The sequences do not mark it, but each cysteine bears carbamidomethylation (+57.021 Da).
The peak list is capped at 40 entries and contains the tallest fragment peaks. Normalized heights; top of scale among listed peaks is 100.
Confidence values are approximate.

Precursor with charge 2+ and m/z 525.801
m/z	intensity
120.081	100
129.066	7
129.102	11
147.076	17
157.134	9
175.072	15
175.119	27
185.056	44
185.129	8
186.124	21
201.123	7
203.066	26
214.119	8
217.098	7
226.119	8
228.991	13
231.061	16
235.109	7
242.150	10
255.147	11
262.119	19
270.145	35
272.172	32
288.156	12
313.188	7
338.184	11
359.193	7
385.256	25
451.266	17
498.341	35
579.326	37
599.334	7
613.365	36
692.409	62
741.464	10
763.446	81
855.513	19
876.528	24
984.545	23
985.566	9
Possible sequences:
1) SSLALQLYR 0.99
Calculated monoisotopic mass: 1049.5869 Da | Explained intensity: 40% | Measured neutral mass: 1049.587 Da | Order not shown by the fragments: none
Annotated peaks:
175.12 → y(1)
338.18 → y(2)
451.27 → y(3)
579.33 → y(4)
692.41 → y(5)
763.45 → y(6)
876.53 → y(7)
175.07 → b(2)
288.16 → b(3)
359.19 → b(4)
270.15 → b(3)-18
147.08 → a(2)
313.19 → internal ALQ

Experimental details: Conditions of this sample: organism: Metallosphaera javensis; material: whole cells; treatment: none (host monoculture). Enzyme used for proteolysis: trypsin. Acquisition: HCD on Orbitrap Exploris 480.